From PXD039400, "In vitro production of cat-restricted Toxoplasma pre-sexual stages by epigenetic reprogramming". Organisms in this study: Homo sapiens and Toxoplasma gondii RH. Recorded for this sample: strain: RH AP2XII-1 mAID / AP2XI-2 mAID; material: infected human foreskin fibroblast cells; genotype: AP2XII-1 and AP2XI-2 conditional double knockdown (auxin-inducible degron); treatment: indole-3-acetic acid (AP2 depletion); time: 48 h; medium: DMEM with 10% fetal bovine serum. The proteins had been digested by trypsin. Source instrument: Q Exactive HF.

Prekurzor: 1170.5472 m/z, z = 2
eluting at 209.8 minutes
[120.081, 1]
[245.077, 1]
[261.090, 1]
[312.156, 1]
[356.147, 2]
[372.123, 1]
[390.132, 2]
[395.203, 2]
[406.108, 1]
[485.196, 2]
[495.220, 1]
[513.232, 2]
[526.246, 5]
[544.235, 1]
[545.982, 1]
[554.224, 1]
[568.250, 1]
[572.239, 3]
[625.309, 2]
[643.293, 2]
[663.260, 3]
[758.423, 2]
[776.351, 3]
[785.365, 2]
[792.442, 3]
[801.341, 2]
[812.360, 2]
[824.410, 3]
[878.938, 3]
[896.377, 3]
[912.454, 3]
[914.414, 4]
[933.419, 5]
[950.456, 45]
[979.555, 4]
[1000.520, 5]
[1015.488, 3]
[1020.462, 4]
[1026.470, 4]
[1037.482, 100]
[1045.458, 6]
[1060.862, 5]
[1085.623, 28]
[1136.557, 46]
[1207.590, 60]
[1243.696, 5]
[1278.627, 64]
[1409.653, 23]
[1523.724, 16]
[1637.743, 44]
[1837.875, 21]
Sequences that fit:
#1 EMELSLNNMAAVSPNNVMGYR 0.99
Modified residues: none | Chemical formula: C97H158N28O33S3 | Precursor mass error: +3.9 ppm | Bond coverage: 14 of 20 | Source protein: DnaK family protein (BN1205_070540, B9QLT2) | Position in protein: 85-105 | Order taken from the database: E1-M2, S5-L6, P14-N16, G19-R21
Identified fragments:
[120.081, 1] unknown
[245.077, 1] unknown
[261.090, 1] b2
[312.156, 1] unknown
[356.147, 2] unknown
[372.123, 1] b3-H2O
[390.132, 2] b3
[395.203, 2] y3
[406.108, 1] unknown
[485.196, 2] unknown
[495.220, 1] unknown
[513.232, 2] unknown
[526.246, 5] y4
[544.235, 1] unknown
[545.982, 1] unknown
[554.224, 1] unknown
[568.250, 1] unknown
[572.239, 3] b5-H2O
[625.309, 2] y5
[643.293, 2] unknown
[663.260, 3] unknown
[758.423, 2] unknown
[776.351, 3] unknown
[785.365, 2] unknown
[792.442, 3] unknown
[801.341, 2] unknown
[812.360, 2] unknown
[824.410, 3] unknown
[878.938, 3] unknown
[896.377, 3] unknown
[912.454, 3] unknown
[914.414, 4] unknown
[933.419, 5] y8-NH3
[950.456, 45] y8
[979.555, 4] unknown
[1000.520, 5] unknown
[1015.488, 3] unknown
[1020.462, 4] y9-NH3
[1026.470, 4] unknown
[1037.482, 100] y9
[1045.458, 6] unknown
[1060.862, 5] unknown
[1085.623, 28] unknown
[1136.557, 46] y10
[1207.590, 60] y11
[1243.696, 5] unknown
[1278.627, 64] y12
[1409.653, 23] y13
[1523.724, 16] y14
[1637.743, 44] y15
[1837.875, 21] y17